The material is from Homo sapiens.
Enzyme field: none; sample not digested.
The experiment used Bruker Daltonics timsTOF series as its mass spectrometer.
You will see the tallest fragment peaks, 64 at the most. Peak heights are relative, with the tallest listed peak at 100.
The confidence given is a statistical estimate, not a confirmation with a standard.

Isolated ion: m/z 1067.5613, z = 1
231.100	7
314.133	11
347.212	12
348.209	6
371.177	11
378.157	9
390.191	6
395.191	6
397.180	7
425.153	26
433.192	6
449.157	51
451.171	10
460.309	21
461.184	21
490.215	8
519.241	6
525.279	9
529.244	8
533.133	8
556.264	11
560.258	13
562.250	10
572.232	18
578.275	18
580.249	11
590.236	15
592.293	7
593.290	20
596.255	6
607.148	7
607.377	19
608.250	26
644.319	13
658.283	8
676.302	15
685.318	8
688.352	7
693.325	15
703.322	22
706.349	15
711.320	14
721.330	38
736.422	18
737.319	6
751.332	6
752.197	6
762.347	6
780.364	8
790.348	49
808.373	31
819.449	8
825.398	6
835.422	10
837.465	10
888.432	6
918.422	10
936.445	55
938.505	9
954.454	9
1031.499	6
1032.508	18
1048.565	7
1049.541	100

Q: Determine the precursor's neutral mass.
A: Computed: 1066.554 Da. Method: (m/z − 1.00728) × 1.

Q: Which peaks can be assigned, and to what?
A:
| m/z | ion |
|---|---|
| 460.309 | y4 |
| 607.377 | y5 +F |
| 736.422 | y6 +E |
| 837.465 | y7 +T |
| 938.505 | y8 +T |
| 231.100 | b2 +ET |
| 461.184 | b4 +TE |
| 608.250 | b5 +F |
| 721.330 | b6 +L |
| 808.373 | b7 +S |
| 936.445 | b8 +K |
| 819.449 | y7-H2O |
| 590.236 | b5-H2O |
| 703.322 | b6-H2O |
| 790.348 | b7-H2O |
| 918.422 | b8-H2O |
| 433.192 | a4 |
| 580.249 | a5 |
| 780.364 | a7 |
| 1049.541 | prec-H2O |
| 378.157 | internal TEF |

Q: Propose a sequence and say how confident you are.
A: ETTEFLSKL (confidence 99%)

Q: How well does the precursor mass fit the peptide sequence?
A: Against the calculated m/z of 1067.5619, the error is -0.6 ppm.